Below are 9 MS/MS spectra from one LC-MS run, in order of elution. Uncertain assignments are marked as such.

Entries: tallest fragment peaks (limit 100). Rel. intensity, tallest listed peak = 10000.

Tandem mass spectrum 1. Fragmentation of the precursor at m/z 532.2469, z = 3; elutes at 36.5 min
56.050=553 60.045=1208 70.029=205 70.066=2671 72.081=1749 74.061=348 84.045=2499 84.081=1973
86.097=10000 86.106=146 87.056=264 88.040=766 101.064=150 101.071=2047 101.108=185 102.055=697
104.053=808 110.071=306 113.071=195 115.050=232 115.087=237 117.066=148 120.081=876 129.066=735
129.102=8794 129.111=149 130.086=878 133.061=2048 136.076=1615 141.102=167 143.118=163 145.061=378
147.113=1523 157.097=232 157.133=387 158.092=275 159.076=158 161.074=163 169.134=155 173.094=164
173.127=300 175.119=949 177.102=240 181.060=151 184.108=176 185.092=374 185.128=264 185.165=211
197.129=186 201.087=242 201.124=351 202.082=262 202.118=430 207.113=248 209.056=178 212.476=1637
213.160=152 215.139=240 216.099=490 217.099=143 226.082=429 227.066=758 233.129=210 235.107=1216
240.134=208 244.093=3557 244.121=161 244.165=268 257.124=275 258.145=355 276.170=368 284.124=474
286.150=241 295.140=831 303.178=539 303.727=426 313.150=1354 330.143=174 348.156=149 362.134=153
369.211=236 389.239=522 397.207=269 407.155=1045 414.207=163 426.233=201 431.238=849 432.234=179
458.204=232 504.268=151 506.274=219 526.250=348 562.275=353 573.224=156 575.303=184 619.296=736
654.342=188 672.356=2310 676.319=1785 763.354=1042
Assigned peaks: imm L/I at 86.097; b2 at 244.093; imm P at 70.066; imm Q-NH3 at 84.045; imm Q at 101.071; y6 at 676.319; imm Y at 136.076; int(PSQ) at 313.150; imm S at 60.045; b3 at 407.155; y7 at 763.354; y1 at 175.119; y3 at 431.238; int(PSQ-H2O) at 295.140; imm M at 104.053; a1 at 88.040; b2-NH3 at 227.066; y5 at 619.296; y2 at 303.178; a2 at 216.099; b2-H2O at 226.082; int(LSG) at 258.145; y4 at 562.275; prec-H2O³⁺ at 526.250; y1-NH3 at 158.092; int(SGG) at 202.082; y2-NH3 at 286.150; int(LSG-H2O) at 240.134; int(PSQL) at 426.233; int(YPS-H2O) at 330.143; y3-NH3 at 414.207; b5-H2O at 573.224; int(YPS) at 348.156
Candidates:
1. DQYPSQLSGGMQQR, probability 0.99
Formula: C65H103N21O24S | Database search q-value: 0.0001

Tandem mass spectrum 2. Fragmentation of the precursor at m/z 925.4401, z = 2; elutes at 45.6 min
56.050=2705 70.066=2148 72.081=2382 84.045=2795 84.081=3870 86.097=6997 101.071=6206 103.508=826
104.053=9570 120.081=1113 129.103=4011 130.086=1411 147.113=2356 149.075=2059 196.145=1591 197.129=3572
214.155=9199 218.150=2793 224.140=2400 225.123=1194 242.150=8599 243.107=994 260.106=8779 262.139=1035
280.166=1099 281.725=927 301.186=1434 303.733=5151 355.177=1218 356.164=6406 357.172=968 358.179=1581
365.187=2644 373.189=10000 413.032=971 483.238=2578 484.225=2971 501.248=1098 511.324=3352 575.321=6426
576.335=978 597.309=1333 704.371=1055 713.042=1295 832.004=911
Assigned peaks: b3 at 373.189; imm M at 104.053; a2 at 214.155; int(MQ) at 260.106; b2 at 242.150; imm L/I at 86.097; y5 at 575.321; b3-NH3 at 356.164; a1 at 101.071; y1-H2O at 129.103; imm K-NH3 at 84.081; y5-CH4SO at 511.324; b4-NH3 at 484.225; imm E-H2O at 84.045; y2 at 218.150; y3 at 365.187; b4-H2O at 483.238; b2-H2O at 224.140; y1 at 147.113; imm P at 70.066; int(PLM(ox)) at 358.179; y3-CH4SO at 301.186; y1-NH3 at 130.086; b5-NH3 at 597.309; b3-H2O at 355.177; b2-NH3 at 225.123; b4 at 501.248; y6 at 704.371
Candidates:
1. QLMQLSNDSEEPLM(ox)AK, probability 0.99
Formula: C76H128N20O29S2 | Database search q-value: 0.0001 | Protein match: Probable potassium transport system protein Kup (kup, A0A3F3H1F0)

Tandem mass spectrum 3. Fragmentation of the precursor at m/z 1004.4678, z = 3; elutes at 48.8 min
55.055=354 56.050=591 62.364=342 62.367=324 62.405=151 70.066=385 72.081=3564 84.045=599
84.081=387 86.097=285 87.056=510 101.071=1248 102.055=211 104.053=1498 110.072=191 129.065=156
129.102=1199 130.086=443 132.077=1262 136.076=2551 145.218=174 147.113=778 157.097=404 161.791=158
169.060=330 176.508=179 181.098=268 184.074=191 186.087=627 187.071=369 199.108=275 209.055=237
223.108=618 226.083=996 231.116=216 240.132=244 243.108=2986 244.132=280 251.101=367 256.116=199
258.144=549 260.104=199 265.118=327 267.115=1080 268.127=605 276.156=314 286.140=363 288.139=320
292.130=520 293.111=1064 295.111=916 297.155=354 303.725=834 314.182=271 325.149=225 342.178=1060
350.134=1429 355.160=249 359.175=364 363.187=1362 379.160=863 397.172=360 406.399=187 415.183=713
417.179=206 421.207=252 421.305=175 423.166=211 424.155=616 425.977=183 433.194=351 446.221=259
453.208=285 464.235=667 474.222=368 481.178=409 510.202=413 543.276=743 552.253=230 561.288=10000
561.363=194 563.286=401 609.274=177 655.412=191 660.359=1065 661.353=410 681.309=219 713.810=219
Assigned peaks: y5 at 561.288; imm V at 72.081; b2 at 243.108; imm Y at 136.076; imm M at 104.053; int(YEG) at 350.134; y3 at 363.187; imm Q at 101.071; y1-H2O at 129.102; int(MY-CO) at 267.115; y6 at 660.359; int(YE) at 293.111; b3 at 342.178; b2-NH3 at 226.083; int(MY) at 295.111; int(SYQ) at 379.160; y1 at 147.113; y5-H2O at 543.276; int(PTSE) at 415.183; y4 at 464.235; int(QG) at 186.087; int(SY-CO) at 223.108; int(MYE) at 424.155; int(EGV-H2O) at 268.127; imm E-H2O at 84.045; y2-H2O at 258.144; int(YQ) at 292.130; a1 at 87.056; y1-NH3 at 130.086; int(SYQM) at 510.202; int(MYEG) at 481.178; int(GV) at 157.097; imm K-NH3 at 84.081; imm P at 70.066; int(EG) at 187.071; int(SY) at 251.101; int(QMV) at 359.175; int(EGV) at 286.140; int(EG-H2O) at 169.060; int(YE-CO) at 265.118; int(GVM) at 288.139; y2 at 276.156; imm L/I at 86.097; b8-NH3²⁺ at 453.208; int(PT) at 199.108; a3 at 314.182; int(PT-H2O) at 181.098; y4-H2O at 446.221; b3-NH3 at 325.149; int(VM) at 231.116; imm E at 102.055; int(QM) at 260.104; imm H at 110.072
Candidates:
1. NQVSDHLQGQGVMYEGVSYQMVPTSEK, probability 0.90
Formula: C128H199N35O45S2 | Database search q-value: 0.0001 | Protein match: LytR-Cps2A-Psr (LCP) family (Peptidoglyca n teichoic acid transferase) (Cps2a) (FTRO_0041500, A0A3F3H9F5)

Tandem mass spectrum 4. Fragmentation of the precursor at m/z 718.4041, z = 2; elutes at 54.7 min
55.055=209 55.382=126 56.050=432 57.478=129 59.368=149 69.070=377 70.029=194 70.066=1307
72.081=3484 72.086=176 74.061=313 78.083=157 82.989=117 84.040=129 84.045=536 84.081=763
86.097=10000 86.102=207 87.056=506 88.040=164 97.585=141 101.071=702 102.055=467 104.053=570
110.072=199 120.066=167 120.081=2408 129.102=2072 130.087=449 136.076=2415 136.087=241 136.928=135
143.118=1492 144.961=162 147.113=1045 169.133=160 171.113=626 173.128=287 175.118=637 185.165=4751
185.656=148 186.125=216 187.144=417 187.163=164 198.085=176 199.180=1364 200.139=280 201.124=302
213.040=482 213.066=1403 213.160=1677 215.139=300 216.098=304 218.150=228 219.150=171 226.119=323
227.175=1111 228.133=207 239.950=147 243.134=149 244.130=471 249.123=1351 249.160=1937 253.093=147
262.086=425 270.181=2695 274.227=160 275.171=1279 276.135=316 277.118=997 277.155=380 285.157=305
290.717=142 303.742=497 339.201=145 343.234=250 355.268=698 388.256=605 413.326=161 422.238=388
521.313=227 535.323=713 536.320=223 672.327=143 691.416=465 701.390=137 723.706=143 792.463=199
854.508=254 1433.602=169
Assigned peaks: imm L/I at 86.097; a2 at 185.165; imm V at 72.081; b3 at 270.181; imm F at 120.081; y1-H2O at 129.102; b2 at 213.160; int(IG-CO) at 143.118; y3 at 275.171; y1 at 147.113; imm K-NH3 at 84.081; y5 at 535.323; int(IG) at 171.113; y4 at 388.256; imm M at 104.053; imm N at 87.056; y7 at 691.416; y1-NH3 at 130.087; int(NM(ox)) at 262.086; imm T at 74.061; int(GIN) at 285.157; y2-NH3 at 201.124; y2-H2O at 200.139; y2 at 218.150; int(IN) at 228.133; y8 at 792.463
Candidates:
1. VIGINM(ox)TGVFLGAK, probability 0.99
Formula: C65H110N16O18S | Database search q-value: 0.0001

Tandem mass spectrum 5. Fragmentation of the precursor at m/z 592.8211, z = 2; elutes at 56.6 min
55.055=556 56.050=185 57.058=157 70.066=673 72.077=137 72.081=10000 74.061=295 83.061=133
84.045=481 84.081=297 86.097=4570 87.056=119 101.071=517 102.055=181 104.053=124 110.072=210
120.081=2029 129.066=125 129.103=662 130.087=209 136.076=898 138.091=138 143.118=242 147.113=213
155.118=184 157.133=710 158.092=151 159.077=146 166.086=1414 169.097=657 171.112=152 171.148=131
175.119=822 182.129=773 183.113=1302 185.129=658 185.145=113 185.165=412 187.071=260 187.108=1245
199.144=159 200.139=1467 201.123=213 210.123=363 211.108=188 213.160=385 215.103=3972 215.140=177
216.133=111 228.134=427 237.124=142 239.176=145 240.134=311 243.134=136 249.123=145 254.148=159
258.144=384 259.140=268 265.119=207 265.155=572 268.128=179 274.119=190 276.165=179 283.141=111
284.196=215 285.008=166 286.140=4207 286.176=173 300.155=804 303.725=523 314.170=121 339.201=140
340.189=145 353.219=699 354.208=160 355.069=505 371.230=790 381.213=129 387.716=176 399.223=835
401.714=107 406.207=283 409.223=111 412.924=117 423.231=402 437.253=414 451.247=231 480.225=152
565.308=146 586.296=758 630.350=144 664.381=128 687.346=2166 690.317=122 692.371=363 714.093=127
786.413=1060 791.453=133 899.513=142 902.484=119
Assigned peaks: imm V at 72.081; imm L/I at 86.097; b3 at 286.140; b2 at 215.103; y5 at 687.346; imm F at 120.081; int(VT-H2O) at 183.113; a2 at 187.108; y6 at 786.413; imm Y at 136.076; b4 at 399.223; y1 at 175.119; int(DAL) at 300.155; a4 at 371.230; y4 at 586.296; int(AL-CO) at 157.133; int(AL) at 185.129; int(LV-CO) at 185.165; y3 at 423.231; int(LV) at 213.160; a3 at 258.144; imm T at 74.061; y3-NH3 at 406.207; y2-NH3 at 259.140; int(DA) at 187.071; int(ALV) at 284.196; int(VT) at 201.123; int(TY) at 265.119; b3-H2O at 268.128; y2 at 276.165; y1-NH3 at 158.092; int(DA-CO) at 159.077; int(FT) at 249.123; int(TY-CO) at 237.124; b4-H2O at 381.213
Candidates:
1. VDALVTYFTR, probability 0.99
Formula: C55H85N13O16 | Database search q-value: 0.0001 | Protein match: Integral membrane protein (FTRO_0031430, A0A3F3GYT3)

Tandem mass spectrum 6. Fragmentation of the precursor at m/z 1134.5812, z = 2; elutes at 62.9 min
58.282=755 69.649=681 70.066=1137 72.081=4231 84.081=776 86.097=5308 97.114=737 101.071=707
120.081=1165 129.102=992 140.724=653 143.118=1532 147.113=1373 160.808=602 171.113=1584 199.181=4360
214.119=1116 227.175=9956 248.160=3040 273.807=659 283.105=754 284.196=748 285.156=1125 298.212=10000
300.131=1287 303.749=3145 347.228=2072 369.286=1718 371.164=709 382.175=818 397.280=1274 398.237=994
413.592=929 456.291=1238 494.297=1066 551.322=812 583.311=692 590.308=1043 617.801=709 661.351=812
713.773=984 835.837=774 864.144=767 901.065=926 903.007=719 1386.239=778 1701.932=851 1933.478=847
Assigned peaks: b3 at 298.212; b2 at 227.175; imm L/I at 86.097; a2 at 199.181; imm V at 72.081; y2 at 248.160; y3 at 347.228; a4 at 369.286; int(AV) at 171.113; int(AV-CO) at 143.118; y1 at 147.113; int(NGQ) at 300.131; b4 at 397.280; imm F at 120.081; int(AVN) at 285.156; int(VN) at 214.119; b5-NH3 at 494.297; y5 at 590.308; int(LAVN) at 398.237; y1-H2O at 129.102; y6 at 661.351; b6-NH3 at 551.322; imm K-NH3 at 84.081; int(LAV) at 284.196; imm Q at 101.071
Candidates:
1. ILAVNGQSVQSFTDFANEVTK, probability 0.90
Formula: C100H158N26O34 | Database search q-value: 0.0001

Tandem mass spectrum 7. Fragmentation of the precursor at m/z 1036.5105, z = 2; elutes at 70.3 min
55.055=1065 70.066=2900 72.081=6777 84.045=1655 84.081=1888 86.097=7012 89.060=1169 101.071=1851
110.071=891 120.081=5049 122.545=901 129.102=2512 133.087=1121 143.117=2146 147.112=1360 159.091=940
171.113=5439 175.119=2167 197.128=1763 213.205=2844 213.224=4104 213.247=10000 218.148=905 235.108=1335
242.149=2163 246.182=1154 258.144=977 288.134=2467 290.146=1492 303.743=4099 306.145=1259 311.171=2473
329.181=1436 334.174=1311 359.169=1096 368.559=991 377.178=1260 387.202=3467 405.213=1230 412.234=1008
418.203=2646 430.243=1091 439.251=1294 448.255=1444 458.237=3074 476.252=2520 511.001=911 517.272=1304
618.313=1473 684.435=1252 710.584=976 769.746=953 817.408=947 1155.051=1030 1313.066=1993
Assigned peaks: imm L/I at 86.097; imm V at 72.081; b2 at 171.113; imm F at 120.081; b5-H2O at 458.237; y3 at 418.203; b5 at 476.252; b4-H2O at 311.171; int(ASF-H2O) at 288.134; y1 at 175.119; b3 at 242.149; a2 at 143.117; imm Q at 101.071; imm Q-NH3 at 84.045; y2 at 290.146; y5 at 618.313; a5 at 448.255; b4 at 329.181; int(SF) at 235.108; int(SFV) at 334.174; y4 at 517.272; int(ASF) at 306.145; int(VASF) at 405.213; int(VAS) at 258.144; y7 at 817.408
Candidates:
1. AVASFVSSFLMDAQTVQDR, probability 0.99
Formula: C90H142N24O30S | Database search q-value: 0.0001 | Protein match: Cell surface protein (FTRO_0010670, A0A3F3GY07)

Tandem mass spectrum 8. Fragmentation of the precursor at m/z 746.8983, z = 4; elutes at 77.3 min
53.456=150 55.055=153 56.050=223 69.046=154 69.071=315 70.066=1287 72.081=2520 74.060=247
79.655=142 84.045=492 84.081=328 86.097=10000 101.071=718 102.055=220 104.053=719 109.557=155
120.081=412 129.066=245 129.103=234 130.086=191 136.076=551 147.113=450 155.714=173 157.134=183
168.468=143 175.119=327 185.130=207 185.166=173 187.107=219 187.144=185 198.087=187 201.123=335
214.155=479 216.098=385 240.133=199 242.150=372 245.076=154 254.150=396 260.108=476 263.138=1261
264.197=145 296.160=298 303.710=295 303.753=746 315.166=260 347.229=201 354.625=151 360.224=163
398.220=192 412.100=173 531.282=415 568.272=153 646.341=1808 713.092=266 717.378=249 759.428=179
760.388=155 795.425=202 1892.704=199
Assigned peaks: imm L/I at 86.097; imm V at 72.081; y6 at 646.341; imm P at 70.066; imm M at 104.053; a1 at 101.071; imm Q-NH3 at 84.045; a2 at 214.155; int(MQ) at 260.108; y1 at 147.113; y5-H2O at 531.282; int(QS) at 216.098; b2 at 242.150; int(SL) at 201.123; imm K-NH3 at 84.081; b3-NH3 at 296.160; y1²⁺ at 74.060; y1-H2O at 129.103; int(SV) at 187.107; int(IA) at 185.130; y3 at 347.229; y1-NH3 at 130.086; int(QS-H2O) at 198.087; int(IA-CO) at 157.134; y7 at 759.428
Candidates:
1. QIAASLGTAILASVMQSQINNNLPSDSLK, probability 0.60

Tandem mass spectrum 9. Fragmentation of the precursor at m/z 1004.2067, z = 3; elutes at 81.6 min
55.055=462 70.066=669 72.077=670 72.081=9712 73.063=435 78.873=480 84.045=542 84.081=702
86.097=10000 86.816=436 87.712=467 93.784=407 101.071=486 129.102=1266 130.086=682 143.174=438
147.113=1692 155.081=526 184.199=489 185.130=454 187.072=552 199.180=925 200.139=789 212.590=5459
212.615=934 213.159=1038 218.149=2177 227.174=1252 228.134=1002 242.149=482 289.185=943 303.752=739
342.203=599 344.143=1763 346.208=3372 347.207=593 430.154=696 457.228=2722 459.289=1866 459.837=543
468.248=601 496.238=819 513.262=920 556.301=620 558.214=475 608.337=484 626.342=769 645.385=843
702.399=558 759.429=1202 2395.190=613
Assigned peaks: imm L/I at 86.097; imm V at 72.081; y4 at 346.208; int(LIDD) at 457.228; y2 at 218.149; y5 at 459.289; int(IDD) at 344.143; y1 at 147.113; y1-H2O at 129.102; int(LI) at 227.174; y9 at 759.429; int(VI) at 213.159; b2 at 228.134; y3 at 289.185; int(LI-CO) at 199.180; b5 at 513.262; y7 at 645.385; b5-NH3 at 496.238; a2 at 200.139; b6 at 626.342; imm K-NH3 at 84.081; int(QADD) at 430.154; y1-NH3 at 130.086; y8 at 702.399; int(EG) at 187.072; imm E-H2O at 84.045; a1 at 101.071; b6-H2O at 608.337; int(IQ) at 242.149
Candidates:
1. QVEGVIQADDQVVLIDDLISTGGSVLGAAK, probability 0.90
Formula: C130H220N34O47 | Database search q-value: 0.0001 | Protein match: Orotate phosphoribosyltransferase (pyrE, A0A3F3H3H5)

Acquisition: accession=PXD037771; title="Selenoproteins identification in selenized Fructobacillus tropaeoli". The sample originates from Fructobacillus tropaeoli. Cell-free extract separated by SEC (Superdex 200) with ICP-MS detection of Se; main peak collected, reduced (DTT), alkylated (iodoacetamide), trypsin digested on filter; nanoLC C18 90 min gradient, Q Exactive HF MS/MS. Sample conditions: strain: CRL 2034; material: cell-free extract; medium: MRSf; time: 24 h growth; extract: size-exclusion chromatography selenium peak fraction, trypsin digest. Proteins were cut into peptides with trypsin. Fragmentation by HCD; spectra measured on Q Exactive HF.